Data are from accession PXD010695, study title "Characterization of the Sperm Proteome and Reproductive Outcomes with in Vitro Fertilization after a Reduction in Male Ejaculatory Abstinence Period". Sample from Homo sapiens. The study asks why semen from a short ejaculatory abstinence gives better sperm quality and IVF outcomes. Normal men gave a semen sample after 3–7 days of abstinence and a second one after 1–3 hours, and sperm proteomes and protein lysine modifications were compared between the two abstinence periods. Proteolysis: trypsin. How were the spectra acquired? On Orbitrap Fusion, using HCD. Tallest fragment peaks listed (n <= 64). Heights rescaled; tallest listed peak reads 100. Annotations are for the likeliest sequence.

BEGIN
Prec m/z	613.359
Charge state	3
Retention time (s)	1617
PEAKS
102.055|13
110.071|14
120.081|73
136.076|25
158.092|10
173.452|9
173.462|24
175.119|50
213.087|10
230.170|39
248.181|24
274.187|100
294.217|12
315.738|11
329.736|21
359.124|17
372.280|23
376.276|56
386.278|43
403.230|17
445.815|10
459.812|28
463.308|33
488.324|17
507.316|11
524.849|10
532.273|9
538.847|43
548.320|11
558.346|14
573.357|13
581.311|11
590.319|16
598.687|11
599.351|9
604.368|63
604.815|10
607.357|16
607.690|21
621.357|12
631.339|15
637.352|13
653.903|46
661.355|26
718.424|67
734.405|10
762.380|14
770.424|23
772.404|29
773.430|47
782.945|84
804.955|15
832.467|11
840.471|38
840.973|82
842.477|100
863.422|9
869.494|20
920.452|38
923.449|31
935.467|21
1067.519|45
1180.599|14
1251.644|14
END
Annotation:
y1: 175.119
y2: 274.187
y3: 403.230
y4: 532.273
y5: 631.339
y6: 762.380
y7: 863.422
y8: 920.452
y9: 1067.519
y10: 1180.599
y11: 1251.644
b1^2: 294.217
b2^2: 329.736
b3^2: 386.278
b4^2: 459.812
b5^2: 488.324
b6^2: 538.847
b7^2: 604.368
b8^2: 653.903
b9^2: 718.424
b10^2: 782.945
y1-NH3: 158.092
precursor-H2O^3: 607.357
E immonium: 102.055
F immonium: 120.081
cleaved tag: 230.170
precursor-H2O^3 M+1: 607.690
Candidate peptides:
  [TMT6plex]-K[TMT6plex]ALFGTMVEEVR (0.99)
Modified residues: a TMT 6/10/11-plex tag on the N-terminus and a TMT 6/10/11-plex tag on K1
Explained intensity: 52%
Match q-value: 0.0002